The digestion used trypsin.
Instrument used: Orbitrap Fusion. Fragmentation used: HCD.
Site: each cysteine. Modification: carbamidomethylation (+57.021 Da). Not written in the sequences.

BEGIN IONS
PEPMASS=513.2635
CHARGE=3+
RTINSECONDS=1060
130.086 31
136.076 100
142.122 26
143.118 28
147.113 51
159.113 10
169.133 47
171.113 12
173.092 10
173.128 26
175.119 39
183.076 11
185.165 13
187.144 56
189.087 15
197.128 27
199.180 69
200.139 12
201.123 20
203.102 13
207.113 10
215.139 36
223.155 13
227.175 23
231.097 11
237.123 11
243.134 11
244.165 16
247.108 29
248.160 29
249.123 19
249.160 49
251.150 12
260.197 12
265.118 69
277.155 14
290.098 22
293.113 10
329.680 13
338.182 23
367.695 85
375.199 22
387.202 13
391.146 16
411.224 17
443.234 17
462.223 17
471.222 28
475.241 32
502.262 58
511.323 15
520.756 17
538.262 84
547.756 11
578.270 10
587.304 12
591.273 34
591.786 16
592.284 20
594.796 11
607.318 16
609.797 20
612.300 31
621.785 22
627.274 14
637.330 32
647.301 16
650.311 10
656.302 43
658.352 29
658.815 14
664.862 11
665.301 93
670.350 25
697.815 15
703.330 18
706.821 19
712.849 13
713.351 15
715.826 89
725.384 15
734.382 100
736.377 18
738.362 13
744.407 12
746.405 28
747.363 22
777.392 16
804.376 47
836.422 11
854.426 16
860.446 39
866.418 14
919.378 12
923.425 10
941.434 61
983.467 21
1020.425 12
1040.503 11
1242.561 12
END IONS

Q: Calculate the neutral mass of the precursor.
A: Subtract 1.00728 from the m/z and multiply the result by 3: 1536.769 Da.

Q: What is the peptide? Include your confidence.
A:
- ILEAQEEIHHYR (prob. 0.99)

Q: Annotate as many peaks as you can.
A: 136.076 = imm. Y, 199.180 = a2, 656.302 = y10^2+, 175.119 = y1, 475.241 = y3, 612.300 = y4, 338.182 = y2, 227.175 = b2, 983.467 = y7, 592.284 = b10-NH3^2+, 591.786 = y9^2+, 647.301 = y10-H2O^2+, 854.426 = y6, 713.351 = y11^2+ isotope, 725.384 = y5, 712.849 = y11^2+, 836.422 = y6-H2O, 547.756 = y8-NH3^2+

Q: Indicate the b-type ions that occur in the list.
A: b2.